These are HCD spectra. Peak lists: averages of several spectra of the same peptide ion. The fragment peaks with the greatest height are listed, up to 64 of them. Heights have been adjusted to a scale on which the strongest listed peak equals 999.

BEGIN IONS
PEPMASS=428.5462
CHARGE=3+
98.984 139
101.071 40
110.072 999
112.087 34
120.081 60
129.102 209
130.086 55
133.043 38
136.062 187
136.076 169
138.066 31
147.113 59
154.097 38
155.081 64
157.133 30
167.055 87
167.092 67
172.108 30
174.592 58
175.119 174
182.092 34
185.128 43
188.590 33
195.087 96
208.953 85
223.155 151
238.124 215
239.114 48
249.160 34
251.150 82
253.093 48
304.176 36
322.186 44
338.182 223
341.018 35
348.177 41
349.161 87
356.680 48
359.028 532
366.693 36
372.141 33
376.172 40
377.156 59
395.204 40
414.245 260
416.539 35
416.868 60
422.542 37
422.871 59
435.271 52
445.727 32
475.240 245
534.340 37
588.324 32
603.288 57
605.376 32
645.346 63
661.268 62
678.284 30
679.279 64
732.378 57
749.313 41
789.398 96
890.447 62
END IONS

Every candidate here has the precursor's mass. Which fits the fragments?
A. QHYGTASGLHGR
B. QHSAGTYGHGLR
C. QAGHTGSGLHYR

C. The b and y ion matches total 1 for A, 1 for B and 12 for C.

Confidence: almost certain, 99%
Identified fragments: {"101.071": "a1", "110.072": "immonium H", "112.087": "immonium R-NH3", "136.076": "immonium Y", "167.092": "int(GH-CO)", "172.108": "a2", "175.119": "y1", "182.092": "b2-H2O", "188.590": "b4-H2O 2+", "195.087": "int(GH)", "223.155": "int(LH-CO)", "238.124": "y3 2+", "239.114": "b3-H2O", "251.150": "int(LH)", "338.182": "y2", "366.693": "y6 2+", "376.172": "b4-H2O", "377.156": "b4-NH3", "395.204": "y7 2+", "422.542": "p-H2O 3+", "422.871": "p-NH3 3+", "445.727": "y8 2+", "475.240": "y3", "588.324": "y4", "645.346": "y5", "679.279": "b8-NH3", "732.378": "y6", "789.398": "y7", "890.447": "y8"}